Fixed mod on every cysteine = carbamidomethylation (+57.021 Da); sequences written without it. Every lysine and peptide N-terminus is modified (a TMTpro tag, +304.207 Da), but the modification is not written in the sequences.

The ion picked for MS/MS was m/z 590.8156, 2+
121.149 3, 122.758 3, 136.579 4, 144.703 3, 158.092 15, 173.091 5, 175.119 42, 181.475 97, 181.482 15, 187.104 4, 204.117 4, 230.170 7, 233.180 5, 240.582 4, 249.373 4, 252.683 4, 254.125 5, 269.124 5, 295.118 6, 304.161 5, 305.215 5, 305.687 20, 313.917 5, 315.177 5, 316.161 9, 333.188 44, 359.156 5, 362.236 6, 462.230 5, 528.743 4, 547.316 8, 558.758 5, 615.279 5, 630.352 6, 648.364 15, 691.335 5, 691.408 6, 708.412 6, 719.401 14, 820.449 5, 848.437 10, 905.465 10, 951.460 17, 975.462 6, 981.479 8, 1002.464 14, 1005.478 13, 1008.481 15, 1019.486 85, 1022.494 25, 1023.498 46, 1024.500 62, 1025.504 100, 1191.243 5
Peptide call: GQGTAEGTR (near certain)
Modified residues: only the fixed ones | Calculated monoisotopic mass: 1179.6169 Da | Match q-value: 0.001 | From protein: TYRO protein tyrosine kinase-binding protein (Tyrobp, O54885) | Location: 73-81 | Measured neutral mass: 1179.617 Da
Annotation: 333.188: y3+; 175.119: y1+; 158.092: y1-NH3+; 648.364: b4+; 719.401: b5+; 848.437: b6+; 905.465: b7+; 316.161: y3-NH3+; 547.316: b3+; 362.236: b1+; 691.408: a5+; 630.352: b4-H2O+; 691.335: y7+; 462.230: y4+; 820.449: a6+; 359.156: int. GTAE; 305.215: cleaved tag; 315.177: y3-H2O+

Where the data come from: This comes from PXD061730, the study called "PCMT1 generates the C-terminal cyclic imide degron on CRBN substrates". Species listed for the study: Homo sapiens and Mus musculus. The sample: run type: fraction series; material: hippocampus; tmt channels: wild type and Crbn knockout mice (4 each); fraction: 4. The proteins underwent trypsin digestion. Acquisition details: instrument Orbitrap Eclipse, fragmentation HCD.